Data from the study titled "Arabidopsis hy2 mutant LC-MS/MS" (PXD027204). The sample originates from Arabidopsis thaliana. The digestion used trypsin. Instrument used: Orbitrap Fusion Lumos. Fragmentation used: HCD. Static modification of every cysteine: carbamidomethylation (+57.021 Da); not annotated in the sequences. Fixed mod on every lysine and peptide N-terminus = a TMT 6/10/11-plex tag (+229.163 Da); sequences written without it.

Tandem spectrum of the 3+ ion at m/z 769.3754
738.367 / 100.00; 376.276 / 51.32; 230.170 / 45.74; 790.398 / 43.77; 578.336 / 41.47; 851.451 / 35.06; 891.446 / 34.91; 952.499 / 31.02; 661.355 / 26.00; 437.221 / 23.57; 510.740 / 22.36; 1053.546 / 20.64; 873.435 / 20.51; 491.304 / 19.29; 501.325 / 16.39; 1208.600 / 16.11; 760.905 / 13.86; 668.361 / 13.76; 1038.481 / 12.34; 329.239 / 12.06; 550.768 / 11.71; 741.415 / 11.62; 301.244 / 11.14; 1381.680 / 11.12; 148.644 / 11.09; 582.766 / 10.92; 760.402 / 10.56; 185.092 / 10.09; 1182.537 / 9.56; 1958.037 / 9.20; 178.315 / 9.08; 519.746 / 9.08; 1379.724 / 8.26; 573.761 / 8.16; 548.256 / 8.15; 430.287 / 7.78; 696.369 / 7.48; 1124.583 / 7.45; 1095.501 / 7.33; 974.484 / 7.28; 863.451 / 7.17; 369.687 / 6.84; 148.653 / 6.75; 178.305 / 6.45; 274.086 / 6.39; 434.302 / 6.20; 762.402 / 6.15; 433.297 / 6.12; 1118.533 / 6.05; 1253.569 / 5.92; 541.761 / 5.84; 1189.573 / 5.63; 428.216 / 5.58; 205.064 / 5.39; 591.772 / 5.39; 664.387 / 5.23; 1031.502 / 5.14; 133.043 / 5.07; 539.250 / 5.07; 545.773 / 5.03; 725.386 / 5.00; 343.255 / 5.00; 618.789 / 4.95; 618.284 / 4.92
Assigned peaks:
mz,ion
133.043,immonium C(cam)
205.064,internal M[Oxidation]G
230.170,cleaved tag
343.255,b1
369.687,y4++
376.276,y1
430.287,b2
491.304,y2
501.325,b3
578.336,y3
661.355,b4
738.367,y4
762.402,a5
790.398,b5
851.451,y5
863.451,a6
873.435,b6-H2O
891.446,b6
952.499,y6
974.484,b7-CH4SO
1031.502,b8-CH4SO
1038.481,b7
1053.546,y7
1095.501,b8
1118.533,b9-CH4SO
1124.583,y8
1182.537,b9
1189.573,b10-CH4SO
1253.569,b10
Top candidate: LSACETM[Oxidation]GSATTICSDK
Confidence: 0.99
Theoretical neutral mass: 2305.1006 Da
Matched intensity: 64%
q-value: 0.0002
Neutral mass: 2305.104 Da